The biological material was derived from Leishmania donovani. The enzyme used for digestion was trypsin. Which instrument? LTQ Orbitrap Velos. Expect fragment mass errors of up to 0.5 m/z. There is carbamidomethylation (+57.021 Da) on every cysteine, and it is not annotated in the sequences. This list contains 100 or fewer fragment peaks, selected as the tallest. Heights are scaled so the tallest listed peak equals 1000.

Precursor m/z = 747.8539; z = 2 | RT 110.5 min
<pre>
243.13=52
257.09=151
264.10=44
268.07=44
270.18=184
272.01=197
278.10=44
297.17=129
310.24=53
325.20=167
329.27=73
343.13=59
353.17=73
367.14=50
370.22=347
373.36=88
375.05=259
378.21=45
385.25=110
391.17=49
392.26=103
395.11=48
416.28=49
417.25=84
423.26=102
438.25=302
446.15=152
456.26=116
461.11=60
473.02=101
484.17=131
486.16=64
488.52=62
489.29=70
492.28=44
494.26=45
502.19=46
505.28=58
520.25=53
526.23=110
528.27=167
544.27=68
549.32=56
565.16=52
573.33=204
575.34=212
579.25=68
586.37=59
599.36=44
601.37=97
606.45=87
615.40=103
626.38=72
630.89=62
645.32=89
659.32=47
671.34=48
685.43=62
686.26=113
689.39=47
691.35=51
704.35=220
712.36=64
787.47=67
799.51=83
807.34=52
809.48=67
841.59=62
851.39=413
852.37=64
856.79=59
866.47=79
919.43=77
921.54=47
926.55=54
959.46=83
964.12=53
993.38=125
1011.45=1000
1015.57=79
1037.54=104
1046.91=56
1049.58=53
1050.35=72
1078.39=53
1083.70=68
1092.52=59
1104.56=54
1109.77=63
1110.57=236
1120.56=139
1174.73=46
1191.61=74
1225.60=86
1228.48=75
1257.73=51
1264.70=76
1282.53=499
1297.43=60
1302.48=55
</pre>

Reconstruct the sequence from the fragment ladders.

The 2+ precursor at m/z 747.8539 corresponds to a neutral mass of 1493.693 Da.

Reading from the C-terminal end, the y series starts at water plus a proton (19.018):
y? 446.15: +427.13 = an open gap
y? 575.34: +129.19 = E
y? 704.35: +129.01 = E
y? 851.39: +147.04 = F
y? 1011.45: +160.06 = C(+57.02)
y? 1110.57: +99.12 = V
y? 1225.60: +115.03 = D
y? 1282.53: +56.93 = G
Last y ion to whole peptide (MH+): 212.17 = possibly D + P, or L/I + V

b series | from N-terminus | start H+ (1.007):
b? 270.18: +269.17 = possibly L/I + R
b? 385.25: +115.07 = D
b? 484.17: +98.92 = V
b? 1049.58: +565.41 = an open gap
b? 1120.56: +70.98 = A
b? 1191.61: +71.05 = A
MH+ minus water minus the last b ion: 285.08 = possibly E + R, or V + W

From these steps alone: <gap 212.17>GDVCFEEAA<gap 285.08>.

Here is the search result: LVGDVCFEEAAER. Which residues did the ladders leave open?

212.17: LV, 212.152 by calculation
285.08: ER, 285.144 by calculation
Total: 1493.682 Da calculated, 1493.693 Da from the precursor.

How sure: 99%
Fragment annotation: 1011.45 (y8), 1282.53 (y11), 851.39 (y7), 1110.57 (y9), 704.35 (y6), 575.34 (y5), 270.18 (b3), 446.15 (y4), 1120.56 (b10), 484.17 (b5), 993.38 (y8-H2O), 456.26 (a5), 686.26 (y6-H2O), 385.25 (b4), 1225.60 (y10), 417.25 (y7-H2O++), 1191.61 (b11), 626.38 (b6-H2O), 852.37 (y7 iso1), 1302.48 (b12-H2O), 1049.58 (b9), 691.35 (y12++), 367.14 (b4-H2O)